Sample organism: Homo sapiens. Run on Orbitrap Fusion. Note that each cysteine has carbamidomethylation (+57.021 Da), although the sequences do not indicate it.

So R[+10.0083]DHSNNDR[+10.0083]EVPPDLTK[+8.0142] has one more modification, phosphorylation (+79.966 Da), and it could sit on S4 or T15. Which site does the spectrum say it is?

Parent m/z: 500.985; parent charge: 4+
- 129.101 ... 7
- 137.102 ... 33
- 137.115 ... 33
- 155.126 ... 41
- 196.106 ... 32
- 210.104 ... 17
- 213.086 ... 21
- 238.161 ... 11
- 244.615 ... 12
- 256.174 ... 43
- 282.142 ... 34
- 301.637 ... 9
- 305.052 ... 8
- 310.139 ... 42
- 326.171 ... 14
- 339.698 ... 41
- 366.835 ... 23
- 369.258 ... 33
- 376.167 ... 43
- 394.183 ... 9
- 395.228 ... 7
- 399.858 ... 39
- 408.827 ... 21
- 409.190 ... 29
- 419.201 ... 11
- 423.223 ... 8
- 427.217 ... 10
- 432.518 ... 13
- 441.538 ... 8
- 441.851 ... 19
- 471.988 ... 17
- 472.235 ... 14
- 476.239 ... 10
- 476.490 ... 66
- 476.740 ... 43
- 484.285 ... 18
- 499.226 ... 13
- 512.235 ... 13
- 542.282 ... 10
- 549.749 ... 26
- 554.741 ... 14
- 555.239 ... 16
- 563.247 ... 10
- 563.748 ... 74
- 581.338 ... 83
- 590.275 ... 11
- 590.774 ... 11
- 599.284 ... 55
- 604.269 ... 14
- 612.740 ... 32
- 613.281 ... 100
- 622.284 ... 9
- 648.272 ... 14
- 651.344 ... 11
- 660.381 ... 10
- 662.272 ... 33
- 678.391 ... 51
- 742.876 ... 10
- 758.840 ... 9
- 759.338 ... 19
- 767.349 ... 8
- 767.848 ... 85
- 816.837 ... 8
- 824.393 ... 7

Site assignment: S4 (R[+10.0083]DHS[+79.9663]NNDR[+10.0083]EVPPDLTK[+8.0142]). Putting the modification on S4 matches y(2) at 256.174, y(5) at 581.338 and y(6) at 678.391; putting it on T15 does not.

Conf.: near certain, 99%
Interpreted peaks: 613.281 [b(10)-H3PO4++] | 767.848 [b(13)-H3PO4++] | 581.338 [y(5)] | 563.748 [b(9)-H3PO4++] | 476.490 [parent-H3PO4++++] | 678.391 [y(6)] | 476.740 [parent-H3PO4++++ isotope] | 256.174 [y(2)] | 310.139 [internal-PPD] | 155.126 [y(1)] | 339.698 [y(6)++] | 282.142 [b(2)] | 662.272 [b(10)++] | 369.258 [y(3)] | 137.115 [y(1)-H2O] | 612.740 [b(9)++] | 408.827 [b(9)+++] | 213.086 [internal-PD] | 759.338 [b(12)++] | 441.851 [b(10)+++] | 484.285 [y(4)] | 210.104 [b(3)++] | 326.171 [internal-EVP] | 499.226 [b(8)-H3PO4++] | 244.615 [b(4)-H3PO4++] | 238.161 [y(2)-H2O] | 419.201 [b(3)] | 651.344 [y(11)++] | 427.217 [internal-PDLT] | 660.381 [y(6)-H2O] | 742.876 [y(13)-H3PO4++] | 301.637 [b(5)-H3PO4++] | 816.837 [b(13)++] | 423.223 [internal-EVPP] | 395.228 [internal-R[+10.0083]EV] | 824.393 [b(14)-H3PO4++]